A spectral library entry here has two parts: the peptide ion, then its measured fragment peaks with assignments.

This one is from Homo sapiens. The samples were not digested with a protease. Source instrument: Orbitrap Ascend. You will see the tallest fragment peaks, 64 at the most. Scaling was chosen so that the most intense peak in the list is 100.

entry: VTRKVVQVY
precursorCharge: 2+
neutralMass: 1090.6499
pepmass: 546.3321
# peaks
(110.071, 3)
(120.081, 8)
(129.102, 9)
(135.035, 4)
(136.076, 17) (immonium Y)
(140.050, 2)
(159.092, 2)
(165.055, 3)
(165.887, 1)
(171.114, 1)
(176.108, 2)
(182.082, 9) (y1)
(187.109, 2)
(188.071, 3)
(198.077, 3)
(200.140, 2)
(218.092, 1)
(219.149, 3)
(225.100, 2)
(231.109, 2)
(237.948, 2)
(257.269, 2)
(277.120, 2)
(281.150, 8) (y2)
(328.235, 3)
(334.217, 4)
(348.215, 3)
(383.753, 4)
(397.748, 7) (b7-NH3++)
(400.281, 3)
(406.262, 5) (b7++)
(423.247, 5)
(447.285, 1) (b8-NH3++)
(453.877, 2)
(455.194, 2)
(466.760, 3)
(489.246, 2)
(492.216, 5)
(508.563, 3)
(536.786, 4)
(538.328, 4)
(566.378, 2) (b5-H2O)
(584.393, 4) (b5)
(605.380, 5)
(667.270, 3)
(683.457, 9) (b6)
(695.420, 4)
(710.475, 3)
(730.319, 3)
(768.447, 4)
(777.428, 7)
(794.493, 6) (b7-NH3)
(799.432, 3)
(811.517, 21) (b7)
(845.484, 12)
(865.562, 12)
(882.587, 30) (a8)
(892.574, 7) (b8-H2O)
(910.583, 26) (b8)
(932.518, 4)
(963.527, 3)
(1091.667, 100) (prec)
ID confidence: probable

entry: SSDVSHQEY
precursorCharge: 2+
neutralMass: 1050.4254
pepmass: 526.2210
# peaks
(110.071, 6) (immonium H)
(129.066, 22)
(129.102, 4)
(136.076, 30) (immonium Y)
(147.077, 36) (a2)
(157.061, 10) (b2-H2O)
(165.055, 26)
(171.077, 4)
(175.072, 24) (b2)
(181.061, 4)
(182.081, 46) (y1)
(185.093, 4)
(187.108, 13) (internal VS)
(216.097, 5)
(225.098, 14) (internal SH)
(226.155, 12)
(247.108, 6)
(266.124, 6) (internal HQ)
(272.088, 31) (b3-H2O)
(290.099, 33) (b3)
(292.130, 4)
(293.113, 18) (y2-H2O)
(313.115, 18)
(353.157, 12) (internal SHQ)
(361.172, 8)
(417.694, 4)
(421.172, 12) (y3-H2O)
(439.189, 12)
(452.226, 6) (internal VSHQ)
(494.225, 14)
(508.237, 5)
(538.300, 5)
(567.254, 16)
(576.242, 18) (y4)
(581.268, 10)
(613.259, 4) (b6)
(630.284, 5)
(645.262, 5) (y5-H2O)
(646.247, 8) (y5-NH3)
(663.274, 59) (y5)
(668.305, 4)
(696.296, 29)
(703.349, 12)
(706.325, 6)
(719.373, 11)
(720.375, 33)
(723.343, 6)
(741.309, 12)
(745.319, 8) (y6-NH3)
(762.343, 36) (y6)
(779.458, 7)
(783.328, 7)
(816.370, 5)
(842.358, 5)
(851.401, 7)
(852.353, 10) (b8-H2O)
(859.361, 5) (y7-H2O)
(860.346, 18) (y7-NH3)
(870.359, 54) (b8)
(877.370, 100) (y7)
(955.395, 4)
(963.392, 26)
(1032.483, 86)
(1050.610, 5)
ID confidence: confident

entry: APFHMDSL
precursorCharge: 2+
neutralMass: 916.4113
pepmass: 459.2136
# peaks
(110.071, 8) (immonium H)
(120.081, 18) (immonium F)
(129.103, 5)
(132.102, 42) (y1)
(133.086, 29)
(137.060, 4)
(141.102, 5) (a2)
(149.045, 10)
(169.098, 5) (b2)
(169.134, 5)
(177.112, 7)
(219.134, 15) (y2)
(221.084, 10)
(225.044, 7)
(233.166, 4)
(281.051, 5)
(285.135, 9)
(295.103, 7)
(313.110, 4)
(314.632, 15)
(315.195, 7)
(319.035, 4)
(343.188, 14)
(368.210, 5)
(368.546, 7)
(369.121, 5)
(382.188, 12) (internal PFH)
(384.136, 7) (internal HMD)
(390.898, 10)
(391.568, 5)
(400.230, 8)
(405.906, 6)
(406.238, 9)
(410.240, 11)
(414.690, 10) (y7-H2O++)
(416.176, 6) (internal FHM)
(441.155, 6)
(453.222, 7) (b4)
(488.265, 5)
(492.277, 6)
(499.524, 7)
(534.294, 4)
(538.898, 4)
(556.806, 6)
(568.336, 8)
(584.260, 8) (b5)
(585.369, 5)
(587.331, 5)
(600.342, 5)
(602.261, 7) (y5)
(628.255, 12) (internal PFHMD)
(697.276, 9)
(699.298, 13) (b6)
(715.287, 35) (internal PFHMDS)
(749.330, 12) (y6)
(768.314, 10) (b7-H2O)
(786.329, 23) (b7)
(828.380, 8) (y7-H2O)
(846.387, 47) (y7)
(1051.606, 23)
(1102.620, 17)
(1130.610, 100)
(1215.702, 28)
(1243.700, 44)
ID confidence: confident